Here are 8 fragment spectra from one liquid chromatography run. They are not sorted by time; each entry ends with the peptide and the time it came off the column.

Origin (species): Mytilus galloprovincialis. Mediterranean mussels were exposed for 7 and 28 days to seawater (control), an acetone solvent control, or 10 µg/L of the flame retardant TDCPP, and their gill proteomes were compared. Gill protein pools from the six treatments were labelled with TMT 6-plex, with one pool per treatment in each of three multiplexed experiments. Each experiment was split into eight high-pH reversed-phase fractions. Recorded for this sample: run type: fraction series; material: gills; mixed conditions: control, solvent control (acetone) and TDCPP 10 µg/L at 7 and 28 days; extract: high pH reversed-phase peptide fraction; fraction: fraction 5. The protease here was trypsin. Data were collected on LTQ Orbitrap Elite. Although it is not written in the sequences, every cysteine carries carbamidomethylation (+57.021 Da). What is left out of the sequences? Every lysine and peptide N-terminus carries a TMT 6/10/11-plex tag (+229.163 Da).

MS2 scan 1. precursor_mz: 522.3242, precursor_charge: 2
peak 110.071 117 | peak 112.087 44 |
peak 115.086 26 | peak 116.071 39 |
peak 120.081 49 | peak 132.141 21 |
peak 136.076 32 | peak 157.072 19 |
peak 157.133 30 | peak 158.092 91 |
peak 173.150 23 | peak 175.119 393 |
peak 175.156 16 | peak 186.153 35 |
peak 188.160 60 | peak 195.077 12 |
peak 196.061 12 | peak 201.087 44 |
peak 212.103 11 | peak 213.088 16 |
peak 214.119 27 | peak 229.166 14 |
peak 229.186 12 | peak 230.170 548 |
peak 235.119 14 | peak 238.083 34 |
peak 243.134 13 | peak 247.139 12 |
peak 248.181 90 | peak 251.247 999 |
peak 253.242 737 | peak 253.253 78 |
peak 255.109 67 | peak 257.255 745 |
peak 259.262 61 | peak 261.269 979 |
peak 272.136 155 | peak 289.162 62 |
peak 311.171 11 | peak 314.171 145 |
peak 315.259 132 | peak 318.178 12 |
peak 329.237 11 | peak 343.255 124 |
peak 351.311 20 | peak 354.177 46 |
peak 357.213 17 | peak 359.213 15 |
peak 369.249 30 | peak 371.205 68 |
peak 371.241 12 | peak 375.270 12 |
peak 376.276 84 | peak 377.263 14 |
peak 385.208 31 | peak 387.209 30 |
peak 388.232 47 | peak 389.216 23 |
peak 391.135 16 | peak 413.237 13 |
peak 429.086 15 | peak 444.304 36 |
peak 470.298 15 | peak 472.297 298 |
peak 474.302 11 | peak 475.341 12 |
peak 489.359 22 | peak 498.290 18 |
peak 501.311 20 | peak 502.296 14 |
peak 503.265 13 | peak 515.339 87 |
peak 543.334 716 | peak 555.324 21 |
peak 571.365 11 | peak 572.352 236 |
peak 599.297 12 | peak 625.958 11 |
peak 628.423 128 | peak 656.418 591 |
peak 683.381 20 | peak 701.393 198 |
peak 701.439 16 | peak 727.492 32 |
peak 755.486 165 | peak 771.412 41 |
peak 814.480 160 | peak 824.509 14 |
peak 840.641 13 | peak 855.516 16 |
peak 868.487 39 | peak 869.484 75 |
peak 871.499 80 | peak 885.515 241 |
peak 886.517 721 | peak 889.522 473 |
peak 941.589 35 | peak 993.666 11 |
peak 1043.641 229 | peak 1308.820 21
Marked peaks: 175.12 -> y1 +R; 289.16 -> y2 +N; 388.23 -> y3 +V; 501.31 -> y4 +I; 572.35 -> y5 +A; 701.39 -> y6 +E; 343.26 -> b1 +L; 472.30 -> b2 +E; 543.33 -> b3 +A; 656.42 -> b4 +I; 755.49 -> b5 +V; 158.09 -> y1-NH3; 272.14 -> y2-NH3; 371.21 -> y3-NH3; 555.32 -> y5-NH3; 683.38 -> y6-H2O; 315.26 -> a1; 444.30 -> a2; 515.34 -> a3; 628.42 -> a4; 727.49 -> a5; 1043.64 -> prec; 314.17 -> int(EAI); 413.24 -> int(EAIV); 112.09 -> Imm-R-NH3; 230.17 -> intact tag
Suggested sequence: LEAIVNR (0.99)
Elution time: 98.2 minutes

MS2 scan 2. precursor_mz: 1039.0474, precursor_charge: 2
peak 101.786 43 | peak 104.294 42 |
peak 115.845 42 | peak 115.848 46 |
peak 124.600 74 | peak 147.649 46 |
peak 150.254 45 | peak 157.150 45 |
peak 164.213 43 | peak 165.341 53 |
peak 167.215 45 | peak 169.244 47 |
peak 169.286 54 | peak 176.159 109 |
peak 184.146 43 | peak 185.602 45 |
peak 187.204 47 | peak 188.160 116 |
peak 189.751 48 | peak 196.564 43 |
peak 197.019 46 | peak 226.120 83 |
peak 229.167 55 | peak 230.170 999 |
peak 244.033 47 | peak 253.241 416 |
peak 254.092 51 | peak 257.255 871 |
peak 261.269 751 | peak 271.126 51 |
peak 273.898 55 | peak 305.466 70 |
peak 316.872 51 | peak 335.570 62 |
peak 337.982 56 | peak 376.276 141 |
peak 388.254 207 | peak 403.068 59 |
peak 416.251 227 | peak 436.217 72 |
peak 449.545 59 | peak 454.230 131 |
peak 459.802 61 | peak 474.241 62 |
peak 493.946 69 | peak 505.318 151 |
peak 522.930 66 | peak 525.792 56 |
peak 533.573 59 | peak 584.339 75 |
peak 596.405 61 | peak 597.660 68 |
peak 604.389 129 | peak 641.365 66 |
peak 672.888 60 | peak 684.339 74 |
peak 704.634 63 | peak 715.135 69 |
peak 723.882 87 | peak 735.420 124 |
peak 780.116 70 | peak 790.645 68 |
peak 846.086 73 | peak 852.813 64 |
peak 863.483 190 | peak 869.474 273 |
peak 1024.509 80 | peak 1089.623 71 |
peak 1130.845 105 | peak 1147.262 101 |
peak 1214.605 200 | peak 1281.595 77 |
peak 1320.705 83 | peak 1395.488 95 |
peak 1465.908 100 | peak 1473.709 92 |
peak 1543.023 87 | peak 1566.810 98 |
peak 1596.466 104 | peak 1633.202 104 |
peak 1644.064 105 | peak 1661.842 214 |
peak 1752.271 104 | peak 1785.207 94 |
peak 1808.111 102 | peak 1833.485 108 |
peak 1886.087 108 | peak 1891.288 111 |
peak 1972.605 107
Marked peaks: 376.28 -> y1 +K; 505.32 -> y2 +E; 604.39 -> y3 +V; 735.42 -> y4 +M; 863.48 -> y5 +Q; 1661.84 -> y13; 416.25 -> b1 +W; 584.34 -> b3 +PA; 641.37 -> b4 +G; 869.47 -> b6 +LD; 1214.61 -> b9 +MVD; 1473.71 -> b11 +QM; 388.25 -> a1; 226.12 -> int(PAG); 454.23 -> int(PAGLD); 230.17 -> intact tag
Suggested sequence: WPAGLDMVDQMVEK (0.99)
Elution time: 200.7 minutes

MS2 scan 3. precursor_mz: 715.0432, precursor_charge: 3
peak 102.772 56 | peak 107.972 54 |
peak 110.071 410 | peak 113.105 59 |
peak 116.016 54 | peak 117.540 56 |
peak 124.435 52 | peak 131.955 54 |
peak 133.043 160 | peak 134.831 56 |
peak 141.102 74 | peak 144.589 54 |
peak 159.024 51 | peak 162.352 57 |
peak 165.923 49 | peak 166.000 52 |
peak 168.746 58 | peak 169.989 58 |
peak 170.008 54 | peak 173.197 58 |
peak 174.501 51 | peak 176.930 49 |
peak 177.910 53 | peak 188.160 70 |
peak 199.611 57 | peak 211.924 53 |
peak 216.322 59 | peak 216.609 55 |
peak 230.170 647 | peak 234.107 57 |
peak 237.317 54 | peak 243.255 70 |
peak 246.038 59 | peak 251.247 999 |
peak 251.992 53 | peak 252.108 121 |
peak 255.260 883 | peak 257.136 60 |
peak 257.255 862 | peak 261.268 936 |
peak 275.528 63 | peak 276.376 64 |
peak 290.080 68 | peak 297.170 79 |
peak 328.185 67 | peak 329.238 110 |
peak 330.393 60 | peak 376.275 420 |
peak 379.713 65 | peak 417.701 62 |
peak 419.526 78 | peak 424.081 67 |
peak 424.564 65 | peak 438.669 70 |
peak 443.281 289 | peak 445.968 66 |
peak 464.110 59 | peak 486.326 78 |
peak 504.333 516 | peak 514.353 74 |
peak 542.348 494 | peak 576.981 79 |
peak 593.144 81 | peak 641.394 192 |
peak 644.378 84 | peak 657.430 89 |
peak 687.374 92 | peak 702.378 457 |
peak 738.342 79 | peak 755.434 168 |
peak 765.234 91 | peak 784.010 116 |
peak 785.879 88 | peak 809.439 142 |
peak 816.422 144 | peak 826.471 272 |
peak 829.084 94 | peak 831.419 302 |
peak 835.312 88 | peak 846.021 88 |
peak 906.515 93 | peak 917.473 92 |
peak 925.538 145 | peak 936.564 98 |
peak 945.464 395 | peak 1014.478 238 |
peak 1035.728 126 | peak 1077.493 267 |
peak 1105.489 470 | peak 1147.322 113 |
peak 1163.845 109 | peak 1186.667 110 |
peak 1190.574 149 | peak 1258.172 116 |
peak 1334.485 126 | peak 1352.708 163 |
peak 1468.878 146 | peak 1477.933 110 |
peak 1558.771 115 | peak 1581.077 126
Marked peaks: 376.28 -> y1 +K; 504.33 -> y2 +Q; 641.39 -> y3 +H; 755.43 -> y4 +N; 826.47 -> y5 +A; 925.54 -> y6 +V; 329.24 -> b1 +V; 443.28 -> b2 +N; 542.35 -> b3 +V; 702.38 -> b4 +C; 831.42 -> b5 +E; 945.46 -> b6 +N; 1105.49 -> b7 +C; 486.33 -> y2-H2O; 809.44 -> y5-NH3; 514.35 -> a3; 917.47 -> a6; 1077.49 -> a7; 110.07 -> Imm-H; 133.04 -> Imm-C(cam); 230.17 -> intact tag
Suggested sequence: VNVCENCLVANHQK (0.99)
Elution time: 87.3 minutes

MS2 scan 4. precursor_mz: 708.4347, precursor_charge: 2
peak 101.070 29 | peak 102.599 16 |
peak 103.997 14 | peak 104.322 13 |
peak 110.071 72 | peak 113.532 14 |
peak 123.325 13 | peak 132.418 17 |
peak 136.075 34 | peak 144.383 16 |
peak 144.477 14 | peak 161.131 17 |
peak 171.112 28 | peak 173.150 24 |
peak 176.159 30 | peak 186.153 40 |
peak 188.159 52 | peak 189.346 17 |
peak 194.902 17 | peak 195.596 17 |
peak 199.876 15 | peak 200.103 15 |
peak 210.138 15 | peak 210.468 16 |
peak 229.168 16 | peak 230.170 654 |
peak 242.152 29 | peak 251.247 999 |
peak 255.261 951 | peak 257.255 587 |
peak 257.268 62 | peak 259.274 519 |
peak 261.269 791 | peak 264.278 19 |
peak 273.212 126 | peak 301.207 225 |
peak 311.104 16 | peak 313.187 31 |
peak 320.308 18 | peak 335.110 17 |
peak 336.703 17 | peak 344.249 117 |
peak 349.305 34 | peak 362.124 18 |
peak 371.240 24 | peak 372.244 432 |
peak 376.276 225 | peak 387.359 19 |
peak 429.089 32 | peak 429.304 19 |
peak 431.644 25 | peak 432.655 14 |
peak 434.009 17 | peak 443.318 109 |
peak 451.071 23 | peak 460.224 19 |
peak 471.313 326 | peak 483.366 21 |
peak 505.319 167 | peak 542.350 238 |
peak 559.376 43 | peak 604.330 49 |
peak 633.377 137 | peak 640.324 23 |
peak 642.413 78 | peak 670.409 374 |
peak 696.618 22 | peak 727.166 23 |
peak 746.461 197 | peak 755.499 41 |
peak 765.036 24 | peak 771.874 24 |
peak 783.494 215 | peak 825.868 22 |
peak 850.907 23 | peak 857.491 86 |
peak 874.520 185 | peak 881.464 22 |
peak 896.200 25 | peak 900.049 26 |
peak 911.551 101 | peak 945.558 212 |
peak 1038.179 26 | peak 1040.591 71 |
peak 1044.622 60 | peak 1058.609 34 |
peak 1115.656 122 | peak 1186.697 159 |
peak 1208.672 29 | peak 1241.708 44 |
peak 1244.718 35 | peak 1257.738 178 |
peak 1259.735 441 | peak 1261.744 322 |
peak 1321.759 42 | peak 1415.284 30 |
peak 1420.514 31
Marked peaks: 376.28 -> y1 +K; 505.32 -> y2 +E; 633.38 -> y3 +Q; 746.46 -> y4 +L; 874.52 -> y5 +Q; 945.56 -> y6 +A; 1044.62 -> y7 +V; 1115.66 -> y8 +A; 301.21 -> b1 +A; 372.24 -> b2 +A; 471.31 -> b3 +V; 542.35 -> b4 +A; 670.41 -> b5 +Q; 783.49 -> b6 +L; 911.55 -> b7 +Q; 1040.59 -> b8 +E; 857.49 -> y5-NH3; 273.21 -> a1; 344.25 -> a2; 443.32 -> a3; 642.41 -> a5; 755.50 -> a6; 242.15 -> int(AVA); 313.19 -> int(AQL); 101.07 -> Imm-Q; 230.17 -> intact tag
Suggested sequence: AAVAQLQEK (0.99)
Elution time: 87.1 minutes

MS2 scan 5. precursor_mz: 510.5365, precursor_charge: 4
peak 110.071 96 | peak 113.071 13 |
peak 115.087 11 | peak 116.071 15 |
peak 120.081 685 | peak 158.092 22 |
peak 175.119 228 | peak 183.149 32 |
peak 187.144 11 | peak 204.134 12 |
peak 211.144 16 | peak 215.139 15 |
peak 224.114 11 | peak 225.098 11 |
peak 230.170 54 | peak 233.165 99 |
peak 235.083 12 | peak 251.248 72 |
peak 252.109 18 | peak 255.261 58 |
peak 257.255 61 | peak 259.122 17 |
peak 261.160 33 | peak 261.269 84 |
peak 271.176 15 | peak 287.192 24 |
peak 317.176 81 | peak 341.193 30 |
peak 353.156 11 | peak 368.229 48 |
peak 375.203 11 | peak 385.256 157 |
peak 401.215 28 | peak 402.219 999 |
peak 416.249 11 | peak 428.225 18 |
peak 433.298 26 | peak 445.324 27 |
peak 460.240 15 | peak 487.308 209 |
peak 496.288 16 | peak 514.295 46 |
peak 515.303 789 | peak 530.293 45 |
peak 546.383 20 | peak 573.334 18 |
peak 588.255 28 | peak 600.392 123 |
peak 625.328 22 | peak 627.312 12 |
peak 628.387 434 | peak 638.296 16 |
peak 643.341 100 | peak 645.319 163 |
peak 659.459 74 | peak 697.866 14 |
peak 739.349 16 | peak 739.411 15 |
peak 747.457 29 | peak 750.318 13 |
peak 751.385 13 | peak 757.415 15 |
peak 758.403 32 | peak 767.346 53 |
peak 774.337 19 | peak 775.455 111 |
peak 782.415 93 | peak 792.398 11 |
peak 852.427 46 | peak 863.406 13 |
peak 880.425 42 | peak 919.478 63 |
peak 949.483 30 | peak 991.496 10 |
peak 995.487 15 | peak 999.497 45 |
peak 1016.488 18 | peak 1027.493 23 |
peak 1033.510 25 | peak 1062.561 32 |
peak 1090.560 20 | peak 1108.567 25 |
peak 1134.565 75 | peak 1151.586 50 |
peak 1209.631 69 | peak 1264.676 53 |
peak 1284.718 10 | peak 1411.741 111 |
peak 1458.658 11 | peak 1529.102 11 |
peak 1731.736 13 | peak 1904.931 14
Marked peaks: 175.12 -> y1 +R; 385.26 -> y3 +PI; 514.30 -> y4 +E; 643.34 -> y5 +E; 1151.59 -> y9; 1264.68 -> y10 +L; 1411.74 -> y11 +F; 287.19 -> b1 +G; 402.22 -> b2 +D; 515.30 -> b3 +L; 628.39 -> b4 +L; 775.46 -> b5 +F; 158.09 -> y1-NH3; 271.18 -> y2-NH3; 368.23 -> y3-NH3; 496.29 -> y4-H2O; 625.33 -> y5-H2O; 782.42 -> y6-NH3; 919.48 -> y7-NH3; 460.24 -> y7-NH3²⁺; 1033.51 -> y8-NH3; 1134.57 -> y9-NH3; 697.87 -> y11-NH3²⁺; 487.31 -> a3; 600.39 -> a4; 747.46 -> a5; 183.15 -> int(PI-CO); 187.14 -> int(LT-CO); 211.14 -> int(PI); 215.14 -> int(LT); 224.11 -> int(NH-CO); 233.17 -> int(LF-CO); 252.11 -> int(NH); 261.16 -> int(LF); 353.16 -> int(TNH); 110.07 -> Imm-H; 120.08 -> Imm-F; 230.17 -> intact tag
Suggested sequence: GDLLFLTNHREEPIR (0.99)
Elution time: 113.4 minutes

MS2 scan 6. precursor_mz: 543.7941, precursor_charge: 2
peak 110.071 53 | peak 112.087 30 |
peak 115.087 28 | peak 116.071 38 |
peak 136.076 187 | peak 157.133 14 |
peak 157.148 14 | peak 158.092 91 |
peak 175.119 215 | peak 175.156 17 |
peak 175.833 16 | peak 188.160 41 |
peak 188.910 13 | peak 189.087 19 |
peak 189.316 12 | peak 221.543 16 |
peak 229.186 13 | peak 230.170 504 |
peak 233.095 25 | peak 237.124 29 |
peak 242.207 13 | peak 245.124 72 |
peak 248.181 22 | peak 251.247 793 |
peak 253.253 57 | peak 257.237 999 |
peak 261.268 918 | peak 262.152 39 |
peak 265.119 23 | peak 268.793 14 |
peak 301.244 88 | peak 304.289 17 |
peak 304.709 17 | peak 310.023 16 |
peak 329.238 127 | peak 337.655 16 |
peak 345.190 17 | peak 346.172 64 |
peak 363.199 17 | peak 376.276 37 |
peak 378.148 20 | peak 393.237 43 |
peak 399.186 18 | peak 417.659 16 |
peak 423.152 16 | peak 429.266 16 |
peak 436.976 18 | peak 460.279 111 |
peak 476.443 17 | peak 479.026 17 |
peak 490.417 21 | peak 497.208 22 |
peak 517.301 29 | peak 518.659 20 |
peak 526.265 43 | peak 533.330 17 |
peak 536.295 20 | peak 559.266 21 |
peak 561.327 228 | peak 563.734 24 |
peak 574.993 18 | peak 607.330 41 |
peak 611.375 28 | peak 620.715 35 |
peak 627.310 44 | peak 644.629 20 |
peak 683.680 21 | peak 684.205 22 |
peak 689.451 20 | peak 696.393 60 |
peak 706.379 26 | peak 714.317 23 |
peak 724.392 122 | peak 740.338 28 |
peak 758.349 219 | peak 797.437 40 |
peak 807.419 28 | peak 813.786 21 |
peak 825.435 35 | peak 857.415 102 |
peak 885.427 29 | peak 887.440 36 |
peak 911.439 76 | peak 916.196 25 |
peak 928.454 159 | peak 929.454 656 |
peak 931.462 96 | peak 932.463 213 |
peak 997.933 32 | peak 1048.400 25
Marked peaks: 175.12 -> y1 +R; 262.15 -> y2 +S; 363.20 -> y3 +T; 526.27 -> y4 +Y; 627.31 -> y5 +T; 758.35 -> y6 +M; 329.24 -> b1 +V; 460.28 -> b2 +M; 561.33 -> b3 +T; 724.39 -> b4 +Y; 825.44 -> b5 +T; 158.09 -> y1-NH3; 245.12 -> y2-NH3; 345.19 -> y3-H2O; 346.17 -> y3-NH3; 740.34 -> y6-H2O; 706.38 -> b4-H2O; 301.24 -> a1; 533.33 -> a3; 696.39 -> a4; 497.21 -> int(MTYT); 112.09 -> Imm-R-NH3; 136.08 -> Imm-Y; 230.17 -> intact tag
Suggested sequence: VMTYTSR (0.99)
Elution time: 66.7 minutes

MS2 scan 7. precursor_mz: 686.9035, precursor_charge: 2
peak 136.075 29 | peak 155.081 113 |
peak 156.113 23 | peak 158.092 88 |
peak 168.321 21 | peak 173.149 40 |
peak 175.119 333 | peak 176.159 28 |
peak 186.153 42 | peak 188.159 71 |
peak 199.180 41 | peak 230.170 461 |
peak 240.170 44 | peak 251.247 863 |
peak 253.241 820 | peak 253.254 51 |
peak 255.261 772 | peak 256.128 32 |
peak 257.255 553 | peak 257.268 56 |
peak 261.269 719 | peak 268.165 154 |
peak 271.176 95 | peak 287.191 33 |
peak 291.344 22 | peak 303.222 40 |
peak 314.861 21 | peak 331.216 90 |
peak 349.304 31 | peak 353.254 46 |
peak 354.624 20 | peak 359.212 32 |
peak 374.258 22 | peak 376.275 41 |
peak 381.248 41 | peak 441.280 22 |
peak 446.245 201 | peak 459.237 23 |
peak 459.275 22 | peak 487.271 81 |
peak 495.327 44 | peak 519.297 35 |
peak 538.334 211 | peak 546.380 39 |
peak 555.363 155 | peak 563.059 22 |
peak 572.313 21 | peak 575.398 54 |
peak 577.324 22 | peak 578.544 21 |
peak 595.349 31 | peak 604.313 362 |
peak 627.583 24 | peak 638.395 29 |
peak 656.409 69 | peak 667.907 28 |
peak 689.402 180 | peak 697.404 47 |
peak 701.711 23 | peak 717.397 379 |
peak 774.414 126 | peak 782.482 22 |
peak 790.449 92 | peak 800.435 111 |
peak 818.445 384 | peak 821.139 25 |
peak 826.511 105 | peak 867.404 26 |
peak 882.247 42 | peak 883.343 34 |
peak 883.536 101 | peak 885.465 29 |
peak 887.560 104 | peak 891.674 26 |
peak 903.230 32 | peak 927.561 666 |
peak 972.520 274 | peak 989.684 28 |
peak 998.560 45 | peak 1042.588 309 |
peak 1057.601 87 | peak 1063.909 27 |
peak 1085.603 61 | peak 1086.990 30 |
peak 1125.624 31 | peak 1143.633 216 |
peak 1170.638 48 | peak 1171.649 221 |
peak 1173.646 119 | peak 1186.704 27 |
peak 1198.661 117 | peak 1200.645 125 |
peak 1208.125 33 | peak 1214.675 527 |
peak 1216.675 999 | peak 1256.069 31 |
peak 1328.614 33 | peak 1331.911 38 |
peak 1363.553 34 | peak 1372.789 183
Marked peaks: 175.12 -> y1 +R; 555.36 -> y5; 656.41 -> y6 +T; 826.51 -> y8 +GL; 927.56 -> y9 +T; 1042.59 -> y10 +D; 331.22 -> b1 +T; 446.25 -> b2 +D; 604.31 -> b4 +TG; 717.40 -> b5 +L; 818.45 -> b6 +T; 972.52 -> b8 +PG; 1085.60 -> b9 +L; 158.09 -> y1-NH3; 271.18 -> y2-NH3; 441.28 -> y4-NH3; 538.33 -> y5-NH3; 638.40 -> y6-H2O; 800.44 -> b6-H2O; 303.22 -> a1; 519.30 -> a3; 689.40 -> a5; 790.45 -> a6; 1057.60 -> a9; 1372.79 -> prec; 256.13 -> int(TPG); 268.17 -> int(PGL); 381.25 -> int(PGLL); 230.17 -> intact tag
Suggested sequence: TDTGLTPGLLR (0.99)
Further peaks fit a co-eluting peptide: EQPLMGLK (2+, m/z 687.42): 376.28 -> y1; 487.27 -> b2; 546.38 -> y3; 697.40 -> b4; 885.47 -> b6; 887.56 -> y6; 998.56 -> b7
Elution time: 118.2 minutes

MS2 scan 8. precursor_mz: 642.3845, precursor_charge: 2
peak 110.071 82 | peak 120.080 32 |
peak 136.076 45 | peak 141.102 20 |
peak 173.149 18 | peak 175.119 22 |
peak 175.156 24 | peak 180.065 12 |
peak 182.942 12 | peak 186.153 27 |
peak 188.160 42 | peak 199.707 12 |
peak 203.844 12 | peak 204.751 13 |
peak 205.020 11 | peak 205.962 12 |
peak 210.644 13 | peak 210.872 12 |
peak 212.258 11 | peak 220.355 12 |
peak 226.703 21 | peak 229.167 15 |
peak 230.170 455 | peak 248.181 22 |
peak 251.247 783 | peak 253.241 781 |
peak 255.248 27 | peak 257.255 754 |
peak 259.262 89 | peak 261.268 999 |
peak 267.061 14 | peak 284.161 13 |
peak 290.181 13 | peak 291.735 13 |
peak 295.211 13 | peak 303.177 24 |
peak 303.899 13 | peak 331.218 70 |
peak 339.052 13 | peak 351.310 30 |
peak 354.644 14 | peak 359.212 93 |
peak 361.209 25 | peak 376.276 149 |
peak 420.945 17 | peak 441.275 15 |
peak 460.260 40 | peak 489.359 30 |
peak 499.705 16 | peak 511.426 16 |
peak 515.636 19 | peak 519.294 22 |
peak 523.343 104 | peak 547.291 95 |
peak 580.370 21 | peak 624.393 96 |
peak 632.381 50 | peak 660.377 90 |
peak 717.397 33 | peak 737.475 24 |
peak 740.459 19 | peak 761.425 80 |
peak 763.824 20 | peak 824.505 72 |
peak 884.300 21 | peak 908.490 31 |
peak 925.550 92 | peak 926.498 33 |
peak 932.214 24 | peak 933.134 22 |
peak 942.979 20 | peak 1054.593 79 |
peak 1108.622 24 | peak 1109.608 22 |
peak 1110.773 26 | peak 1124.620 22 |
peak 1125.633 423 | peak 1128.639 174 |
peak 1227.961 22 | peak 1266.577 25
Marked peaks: 376.28 -> y1 +K; 523.34 -> y2 +F; 624.39 -> y3 +T; 737.48 -> y4 +L; 824.51 -> y5 +S; 925.55 -> y6 +T; 359.21 -> b1 +E; 460.26 -> b2 +T; 547.29 -> b3 +S; 660.38 -> b4 +L; 761.43 -> b5 +T; 908.49 -> b6 +F; 331.22 -> a1; 519.29 -> a3; 632.38 -> a4; 120.08 -> Imm-F; 230.17 -> intact tag
Suggested sequence: ETSLTFK (0.99)
Elution time: 105.1 minutes